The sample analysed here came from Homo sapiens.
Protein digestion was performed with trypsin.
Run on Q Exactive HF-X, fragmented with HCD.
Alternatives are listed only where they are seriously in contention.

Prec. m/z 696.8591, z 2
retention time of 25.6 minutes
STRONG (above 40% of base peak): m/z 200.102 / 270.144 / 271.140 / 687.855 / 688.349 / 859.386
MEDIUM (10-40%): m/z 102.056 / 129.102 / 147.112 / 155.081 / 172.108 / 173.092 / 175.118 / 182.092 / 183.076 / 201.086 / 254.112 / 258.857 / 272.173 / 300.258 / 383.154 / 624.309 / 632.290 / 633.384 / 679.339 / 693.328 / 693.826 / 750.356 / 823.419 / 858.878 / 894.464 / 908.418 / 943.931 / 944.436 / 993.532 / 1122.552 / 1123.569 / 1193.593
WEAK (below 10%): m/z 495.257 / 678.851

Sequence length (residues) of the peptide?
Its length is 13 residues.

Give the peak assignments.
* 102.056 = Imm-E
* 129.102 = y(1)-H2O
* 147.112 = y(1)
* 172.108 = a(2)
* 173.092 = internal AE-CO
* 182.092 = b(2)-H2O
* 183.076 = b(2)-NH3
* 200.102 = b(2)
* 201.086 = internal AE
* 254.112 = b(3)-NH3
* 271.140 = b(3)
* 383.154 = b(4)-NH3
* 495.257 = y(4)
* 687.855 = parent-H2O^2
* 688.349 = parent-NH3^2
* 823.419 = y(7)
* 894.464 = y(8)
* 993.532 = y(9)

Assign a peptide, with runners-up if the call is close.
QAAEVAAEKSFNK (confident)

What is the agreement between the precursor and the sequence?
Calculated m/z: 696.8595; error: -0.6 ppm.

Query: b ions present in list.
b2 and b3.